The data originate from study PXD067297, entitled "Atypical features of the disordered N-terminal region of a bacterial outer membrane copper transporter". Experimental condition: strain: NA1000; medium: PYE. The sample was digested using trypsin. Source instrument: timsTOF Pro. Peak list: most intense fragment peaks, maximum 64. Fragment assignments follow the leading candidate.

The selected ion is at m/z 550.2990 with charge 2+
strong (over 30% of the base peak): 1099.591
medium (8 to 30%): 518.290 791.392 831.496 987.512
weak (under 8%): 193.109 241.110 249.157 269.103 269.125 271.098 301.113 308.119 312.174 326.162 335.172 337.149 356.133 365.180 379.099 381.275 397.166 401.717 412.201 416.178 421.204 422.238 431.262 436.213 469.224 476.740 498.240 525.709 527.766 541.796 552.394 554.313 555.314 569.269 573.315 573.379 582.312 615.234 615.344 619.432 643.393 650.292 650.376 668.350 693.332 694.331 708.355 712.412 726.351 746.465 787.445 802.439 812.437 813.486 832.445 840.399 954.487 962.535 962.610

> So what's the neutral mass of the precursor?
In daltons, 1098.583, from (m/z − 1.00728) × 2.

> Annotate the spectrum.
* 241.11 = a2
* 269.10 = b2
* 326.16 = b6-H2O 2+
* 335.17 = b6 2+
* 356.13 = b3
* 431.26 = y4
* 469.22 = b4
* 518.29 = y5
* 541.80 = precursor-NH3 2+
* 554.31 = a5
* 582.31 = b5
* 708.36 = b7-H2O
* 726.35 = b7
* 813.49 = y8-H2O
* 831.50 = y8
* 840.40 = b8
* 962.54 = y9
* 1099.59 = precursor

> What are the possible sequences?
HMSLISGNIK, high, 99%

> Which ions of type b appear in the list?
b2, b3, b4, b5, b6, b7 and b8.

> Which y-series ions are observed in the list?
y4, y5, y8 and y9.

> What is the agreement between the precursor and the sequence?
Calculation gives m/z 550.3001, hence an error of -1.9 ppm.

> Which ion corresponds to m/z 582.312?
At m/z 582.312 the ion is b5, which denotes the first 5 residues (HMSLI), charge 1+.